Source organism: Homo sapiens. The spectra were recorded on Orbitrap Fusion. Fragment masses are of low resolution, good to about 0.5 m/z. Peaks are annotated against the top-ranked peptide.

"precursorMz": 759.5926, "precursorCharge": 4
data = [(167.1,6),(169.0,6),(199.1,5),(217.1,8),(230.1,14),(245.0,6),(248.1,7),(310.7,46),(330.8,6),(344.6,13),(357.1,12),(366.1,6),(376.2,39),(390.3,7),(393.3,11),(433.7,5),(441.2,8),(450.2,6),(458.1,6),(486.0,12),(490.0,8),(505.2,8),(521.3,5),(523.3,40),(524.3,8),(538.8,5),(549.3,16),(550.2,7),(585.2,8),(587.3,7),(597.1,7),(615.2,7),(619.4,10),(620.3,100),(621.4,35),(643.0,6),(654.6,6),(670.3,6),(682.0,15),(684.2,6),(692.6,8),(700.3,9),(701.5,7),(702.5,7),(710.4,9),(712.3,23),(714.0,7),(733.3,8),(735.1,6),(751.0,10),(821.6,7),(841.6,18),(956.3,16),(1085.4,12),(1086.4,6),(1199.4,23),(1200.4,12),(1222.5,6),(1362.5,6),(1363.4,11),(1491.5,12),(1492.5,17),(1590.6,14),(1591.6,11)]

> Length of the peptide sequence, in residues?
Residue count: 21.

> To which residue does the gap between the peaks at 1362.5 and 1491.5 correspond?
The gap equals 129.0 and corresponds to glutamate (E), which has a residue mass of 129.0.

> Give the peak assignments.
310.7,y3++
376.2,y1
393.3,b1
450.2,b2
521.3,a3
523.3,y2
524.3,y2 isotope
549.3,b3
550.2,b3 isotope
620.3,y3
621.4,y3 isotope
682.0,b9++
712.3,b4
733.3,y4
841.6,b5
956.3,b6 or b14-H2O++
1085.4,b7
1086.4,b7 isotope
1199.4,b8 or b18-H2O++
1362.5,b9
1491.5,b10
1590.6,b11
1591.6,b11 isotope

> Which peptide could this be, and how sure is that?
[TMT6plex]-YGVYEDENYEVGS[Phospho]DDEEIPFK[TMT6plex] [high]

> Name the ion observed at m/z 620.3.
m/z 620.3 = y3; the last 3 residues (PFK), charge 1+.